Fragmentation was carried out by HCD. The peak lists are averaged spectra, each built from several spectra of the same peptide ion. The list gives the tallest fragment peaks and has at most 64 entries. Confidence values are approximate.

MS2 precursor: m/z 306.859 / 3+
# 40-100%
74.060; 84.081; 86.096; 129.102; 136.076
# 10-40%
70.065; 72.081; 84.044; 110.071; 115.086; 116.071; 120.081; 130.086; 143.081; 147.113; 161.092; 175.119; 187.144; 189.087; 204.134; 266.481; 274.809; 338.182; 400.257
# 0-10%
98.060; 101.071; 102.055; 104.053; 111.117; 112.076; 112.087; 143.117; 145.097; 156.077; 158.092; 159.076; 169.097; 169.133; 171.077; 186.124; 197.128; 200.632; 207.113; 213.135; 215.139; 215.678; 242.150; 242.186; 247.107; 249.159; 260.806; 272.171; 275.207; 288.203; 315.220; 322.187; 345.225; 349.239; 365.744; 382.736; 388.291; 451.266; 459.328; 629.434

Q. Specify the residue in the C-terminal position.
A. K, that is, lysine.

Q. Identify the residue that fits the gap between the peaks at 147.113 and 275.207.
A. For a gap of 128.094, the match is lysine (K), with residue mass 128.095.

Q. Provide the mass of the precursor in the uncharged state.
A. 917.555 Da. Working: subtract the proton mass 1.00728 from the m/z, then multiply by 3.

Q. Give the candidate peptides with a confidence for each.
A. TSTGLALKK 99%

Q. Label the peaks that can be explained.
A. {"y_1²⁺": 74.060, "immonium K-NH3": 84.081, "immonium L/I": 86.096, "y_1-H2O": 129.102, "y_1-NH3": 130.086, "y_1": 147.113, "a_2": 161.092, "b_2-H2O": 171.077, "b_2": 189.087, "int GLA": 242.150, "y_2": 275.207, "y_6²⁺": 315.220, "y_7²⁺": 365.744, "y_3": 388.291, "y_8-H2O²⁺": 400.257, "y_4": 459.328, "y_6": 629.434}

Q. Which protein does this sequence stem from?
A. PTS system fructose-specific EIIB'BC component (fruA, P20966), residues 183 to 191.